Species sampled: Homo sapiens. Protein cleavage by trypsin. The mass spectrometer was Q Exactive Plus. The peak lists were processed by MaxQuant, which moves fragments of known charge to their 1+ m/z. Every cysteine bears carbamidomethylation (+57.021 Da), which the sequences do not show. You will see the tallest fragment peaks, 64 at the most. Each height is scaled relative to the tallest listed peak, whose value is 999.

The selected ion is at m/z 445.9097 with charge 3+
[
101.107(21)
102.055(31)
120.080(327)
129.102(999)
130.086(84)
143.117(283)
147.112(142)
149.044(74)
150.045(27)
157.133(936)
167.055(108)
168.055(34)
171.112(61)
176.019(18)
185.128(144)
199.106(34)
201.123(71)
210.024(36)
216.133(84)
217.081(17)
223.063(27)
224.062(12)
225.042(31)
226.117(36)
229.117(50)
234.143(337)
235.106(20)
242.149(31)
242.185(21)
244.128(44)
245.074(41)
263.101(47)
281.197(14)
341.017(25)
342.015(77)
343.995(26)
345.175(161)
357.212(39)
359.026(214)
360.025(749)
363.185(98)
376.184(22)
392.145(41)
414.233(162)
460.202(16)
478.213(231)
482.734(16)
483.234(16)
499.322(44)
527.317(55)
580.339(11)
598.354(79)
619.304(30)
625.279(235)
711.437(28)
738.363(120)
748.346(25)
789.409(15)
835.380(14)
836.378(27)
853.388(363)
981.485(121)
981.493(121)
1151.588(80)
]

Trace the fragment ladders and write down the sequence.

The precursor sits at m/z 445.9097 with charge 3+, so the neutral mass is 1334.707 Da.

Here is the y series, read from the C-terminus and starting from water plus a proton (19.018):
y1 147.112: +128.094 = K
y2 234.143: +87.031 = S
y3 363.185: +129.042 = E
y4 478.213: +115.028 = D
y5 625.279: +147.066 = F
y6 738.363: +113.084 = L/I
y7 853.388: +115.025 = D
y8 981.485: +128.097 = K
y10 1151.588: +170.103 = a gap, perhaps A + V, or G + L/I
Delta mass, final y ion to intact peptide (MH+): 184.13 = a gap, perhaps A + L/I

We read the b series from the N-terminus, starting from a proton (1.007):
b2 185.128: +184.121 = a gap, perhaps A + L/I
b3 242.149: +57.021 = G
b? 598.354: +356.205 = an unresolved gap
b? 711.437: +113.083 = L/I

Joining the ladders at b 242.149 and y 981.485: 113.09 = L/I

Reading, N- to C-terminus: [gap 184.121]GLKDLFDESK (unresolved stretches are given as masses). Each L may be isoleucine.

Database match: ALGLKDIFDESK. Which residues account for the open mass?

The gap of 184.121 is AL, calculated 184.121.
Its calculated mass is 1334.708 Da, and the precursor gives 1334.707.

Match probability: 99%
Fragment assignments: y1 147.112, y2 234.143, y3 363.185, y4 478.213, y5 625.279, y6 738.363, y7 853.388, y8 981.485, y10 1151.588, b2 185.128, b3 242.149, b6 598.354, b7 711.437, y1-H2O 129.102, y1-NH3 130.086, y2-H2O 216.133, y3-H2O 345.175, y4-H2O 460.202, y7-H2O 835.380, y8-NH3++ 482.734, b6-H2O 580.339, a2 157.133, internal-LG-CO 143.117, internal-LG 171.112, internal-DI-CO 201.123, internal-ES 217.081, internal-DI 229.117, internal-FD-CO 235.106, internal-LK 242.185, internal-KD 244.128, internal-DE 245.074, internal-FD 263.101, internal-LKD 357.212, internal-DIF 376.184, internal-FDE 392.145, internal-GLKD 414.233, imm K 101.107, imm E 102.055, imm F 120.080, y8-NH3++ 13C 483.234